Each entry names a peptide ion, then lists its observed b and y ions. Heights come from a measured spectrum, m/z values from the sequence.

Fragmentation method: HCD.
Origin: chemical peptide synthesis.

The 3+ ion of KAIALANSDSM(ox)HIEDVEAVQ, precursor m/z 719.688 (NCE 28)
- 147.076 96 "y1"
- 246.145 21 "y2"
- 313.223 3 "b3"
- 317.182 3 "y3"
- 384.261 3 "b4"
- 497.345 5 "b5"
- 568.382 5 "b6"
- 628.309 4 "b12++"
- 682.425 1 "b7"
- 684.851 5 "b13++"
- 749.372 10 "b14++"
- 806.885 31 "b15++"
- 856.420 34 "b16++"
- 884.484 2 "b9"
- 920.941 66 "b17++"
- 956.459 100 "b18++"
- 1005.994 30 "b19++"
- 1118.551 1 "b11"

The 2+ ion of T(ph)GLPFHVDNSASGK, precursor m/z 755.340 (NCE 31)
- 147.113 5 "y1"
- 204.134 10 "y2"
- 239.043 1 "b2"
- 291.166 14 "y3"
- 352.127 3 "b3"
- 362.203 3 "y4"
- 449.235 2 "y5"
- 457.720 29 "y9++"
- 531.254 8 "y10++"
- 563.278 8 "y6"
- 579.781 100 "y11++"
- 636.323 5 "y12++"
- 664.833 6 "y13++"
- 678.305 15 "y7"
- 777.374 18 "y8"
- 914.433 20 "y9"
- 1061.501 6 "y10"
- 1158.554 35 "y11"

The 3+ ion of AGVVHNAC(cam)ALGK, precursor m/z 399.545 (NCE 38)
- 129.066 20 "b2"
- 147.113 34 "y1"
- 204.134 100 "y2"
- 228.134 4 "b3"
- 289.656 2 "b6++"
- 317.218 34 "y3"
- 327.203 2 "b4"
- 388.255 21 "y4"
- 435.716 29 "y8++"
- 464.262 3 "b5"
- 485.250 2 "y9++"
- 548.286 15 "y5"
- 578.305 18 "b6"
- 619.323 18 "y6"
- 649.342 2 "b7"
- 733.366 27 "y7"
- 809.372 9 "b8"
- 870.425 9 "y8"
- 969.493 1 "y9"

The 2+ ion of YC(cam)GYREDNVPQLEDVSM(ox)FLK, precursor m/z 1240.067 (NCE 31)
- 147.113 12 "y1"
- 260.197 14 "y2"
- 407.265 21 "y3"
- 554.301 7 "y4"
- 641.333 19 "y5"
- 691.793 5 "b11++"
- 700.287 2 "b5"
- 740.401 17 "y6"
- 748.335 5 "b12++"
- 812.857 2 "b13++"
- 829.330 2 "b6"
- 855.428 10 "y7"
- 870.370 10 "b14++"
- 919.904 5 "b15++"
- 944.357 38 "b7"
- 963.420 5 "b16++"
- 984.471 5 "y8"
- 1058.400 21 "b8"
- 1097.555 5 "y9"
- 1157.468 100 "b9"
- 1254.521 5 "b10"
- 1322.666 21 "y11"
- 1382.579 12 "b11"
- 1495.663 10 "b12"
- 1535.777 5 "y13"
- 1624.706 10 "b13"
- 1739.733 26 "b14"
- 1838.801 7 "b15"

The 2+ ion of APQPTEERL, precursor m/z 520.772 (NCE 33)
- 169.097 9 "b2"
- 288.203 3 "y2"
- 297.156 5 "b3"
- 372.698 4 "y6++"
- 417.246 8 "y3"
- 485.254 7 "y8++"
- 546.288 3 "y4"
- 647.336 7 "y5"
- 744.389 100 "y6"
- 872.447 16 "y7"
- 969.500 1 "y8"